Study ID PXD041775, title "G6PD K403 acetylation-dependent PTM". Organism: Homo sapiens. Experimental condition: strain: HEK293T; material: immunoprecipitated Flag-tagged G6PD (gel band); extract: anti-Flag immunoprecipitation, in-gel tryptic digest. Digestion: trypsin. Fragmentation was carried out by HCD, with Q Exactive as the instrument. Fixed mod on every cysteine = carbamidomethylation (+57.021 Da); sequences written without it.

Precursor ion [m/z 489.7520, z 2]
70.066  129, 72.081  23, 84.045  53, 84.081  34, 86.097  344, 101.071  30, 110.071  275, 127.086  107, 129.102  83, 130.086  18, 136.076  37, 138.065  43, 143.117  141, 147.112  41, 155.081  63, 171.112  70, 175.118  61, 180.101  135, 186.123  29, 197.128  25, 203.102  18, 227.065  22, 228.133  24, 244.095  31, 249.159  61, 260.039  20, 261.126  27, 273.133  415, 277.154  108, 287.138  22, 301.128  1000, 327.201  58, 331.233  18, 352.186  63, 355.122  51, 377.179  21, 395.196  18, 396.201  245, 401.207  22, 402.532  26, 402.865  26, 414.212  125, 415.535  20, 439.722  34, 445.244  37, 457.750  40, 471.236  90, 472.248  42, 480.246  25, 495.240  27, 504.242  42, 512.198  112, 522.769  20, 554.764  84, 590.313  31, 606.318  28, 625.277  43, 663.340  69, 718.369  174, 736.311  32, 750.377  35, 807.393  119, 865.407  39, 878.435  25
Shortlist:
1) IM(ox)GASGDLAK [0.60]
Interpreted peaks: 86.097 -> immonium L/I, 718.369 -> y(8), 129.102 -> y(1)-H2O, 147.112 -> y(1), 457.750 -> prec-CH4SO(2+), 865.407 -> y(9), 84.081 -> immonium K-NH3, 590.313 -> y(6), 261.126 -> b(2), 197.128 -> b(2)-CH4SO, 331.233 -> y(3), 130.086 -> y(1)-NH3